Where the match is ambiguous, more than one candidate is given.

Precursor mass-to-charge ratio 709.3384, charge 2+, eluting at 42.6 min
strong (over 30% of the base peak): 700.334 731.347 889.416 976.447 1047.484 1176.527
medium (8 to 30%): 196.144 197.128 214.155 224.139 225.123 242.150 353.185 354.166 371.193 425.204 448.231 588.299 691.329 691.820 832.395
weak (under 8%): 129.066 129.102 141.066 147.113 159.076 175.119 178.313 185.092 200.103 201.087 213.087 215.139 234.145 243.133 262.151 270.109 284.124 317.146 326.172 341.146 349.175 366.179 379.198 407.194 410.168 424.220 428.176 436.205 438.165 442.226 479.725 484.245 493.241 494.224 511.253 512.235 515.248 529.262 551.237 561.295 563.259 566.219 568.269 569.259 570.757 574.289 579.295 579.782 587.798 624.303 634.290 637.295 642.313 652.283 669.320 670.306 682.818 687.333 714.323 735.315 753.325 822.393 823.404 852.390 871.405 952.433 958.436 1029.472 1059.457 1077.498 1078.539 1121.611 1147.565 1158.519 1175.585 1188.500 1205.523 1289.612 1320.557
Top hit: QLEASGTPADWSR
Estimated probability: 0.99
Mods: none
Elemental formula: C60H92N18O22
Calculated mass: 1416.6634 Da
Matched intensity: 74%
Bonds covered: 12 of 12
Measured neutral mass: 1416.662 Da
Stretches of unproven order: none
Peak assignments: int. AS-H2O 141.07; int. AS 159.08; y1+ 175.12; int. EA 201.09; a2+ 214.16; int. LE-CO 215.14; b2-H2O+ 224.14; b2-NH3+ 225.12; b2+ 242.15; int. LE 243.13; y2+ 262.15; int. PAD 284.12; int. ASGT 317.15; b3-H2O+ 353.19; b3-NH3+ 354.17; y6++ 366.18; b3+ 371.19; b4-H2O+ 424.22; b4-NH3+ 425.20; y8-H2O++ 436.21; b4+ 442.23; y3+ 448.23; y9-H2O++ 479.73; b5-H2O+ 511.25; b5-NH3+ 512.24; b5+ 529.26; y4+ 563.26; b6-H2O+ 568.27; b6-NH3+ 569.26; y5+ 634.29; b7-H2O+ 669.32; b7-NH3+ 670.31; b7+ 687.33; precursor-H2O++ 700.33; y6-NH3+ 714.32; y6+ 731.35; y7+ 832.40; y8-H2O+ 871.41; y8+ 889.42; b10-H2O+ 952.43; y9-H2O+ 958.44; y9+ 976.45; y10-H2O+ 1029.47; y10+ 1047.48; y11-H2O+ 1158.52; y11+ 1176.53; y12+ 1289.61

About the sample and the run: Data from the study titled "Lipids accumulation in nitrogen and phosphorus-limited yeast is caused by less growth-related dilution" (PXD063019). Species in the dataset: Yarrowia lipolytica and Rhodotorula toruloides. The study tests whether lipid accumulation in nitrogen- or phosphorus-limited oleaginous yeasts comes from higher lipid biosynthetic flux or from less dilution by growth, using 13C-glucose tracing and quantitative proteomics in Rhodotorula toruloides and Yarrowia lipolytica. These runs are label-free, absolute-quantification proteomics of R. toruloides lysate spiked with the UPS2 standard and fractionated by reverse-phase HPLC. Recorded for this sample: strain: IFO0880; material: cells; method: label-free data-dependent acquisition, Orbitrap Fusion Lumos. Peptides were produced with trypsin as the protease. Peptides were fragmented with HCD.